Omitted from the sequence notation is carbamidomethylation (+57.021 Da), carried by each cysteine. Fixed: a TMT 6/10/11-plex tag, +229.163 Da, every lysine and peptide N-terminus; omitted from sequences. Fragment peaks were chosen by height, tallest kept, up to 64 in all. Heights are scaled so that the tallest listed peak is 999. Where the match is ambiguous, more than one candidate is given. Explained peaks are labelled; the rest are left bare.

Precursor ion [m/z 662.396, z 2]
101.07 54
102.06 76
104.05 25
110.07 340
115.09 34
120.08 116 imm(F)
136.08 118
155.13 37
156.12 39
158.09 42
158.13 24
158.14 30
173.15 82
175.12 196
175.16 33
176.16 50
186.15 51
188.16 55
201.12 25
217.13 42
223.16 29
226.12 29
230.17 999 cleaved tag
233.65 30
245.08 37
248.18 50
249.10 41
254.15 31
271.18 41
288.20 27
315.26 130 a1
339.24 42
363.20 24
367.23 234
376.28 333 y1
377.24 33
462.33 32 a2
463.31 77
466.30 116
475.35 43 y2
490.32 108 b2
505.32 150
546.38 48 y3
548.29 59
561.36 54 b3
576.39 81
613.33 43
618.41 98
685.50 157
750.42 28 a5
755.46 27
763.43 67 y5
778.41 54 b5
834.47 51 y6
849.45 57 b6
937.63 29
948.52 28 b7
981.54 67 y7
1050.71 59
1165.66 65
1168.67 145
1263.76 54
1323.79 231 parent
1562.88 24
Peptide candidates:
#1 LFAGCAVK 0.99
Modifications: only the fixed ones
Formula: C55[13C]8H104N12[15N]2O14S
Bond coverage: 6 of 7
Protein: DNA polymerase alpha catalytic subunit (POLA1, P09884)
Position in protein: 1454-1461
Species: Homo sapiens

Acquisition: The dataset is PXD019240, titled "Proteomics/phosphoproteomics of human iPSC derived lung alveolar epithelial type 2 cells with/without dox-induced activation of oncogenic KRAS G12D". organism=Homo sapiens. Sample details: strain: iPSC line with NKX2-1 GFP and SFTPC tdTomato reporters; material: iPSC-derived alveolar epithelial type 2 cells; genotype: doxycycline-inducible KRAS G12D in AAVS1; extract: whole proteome; tmt mix: doxycycline vs vehicle. The proteins had been digested by trypsin. The measurements were made on Q Exactive HF-X. Fragments with a clear isotope pattern were recalculated as singly charged ions.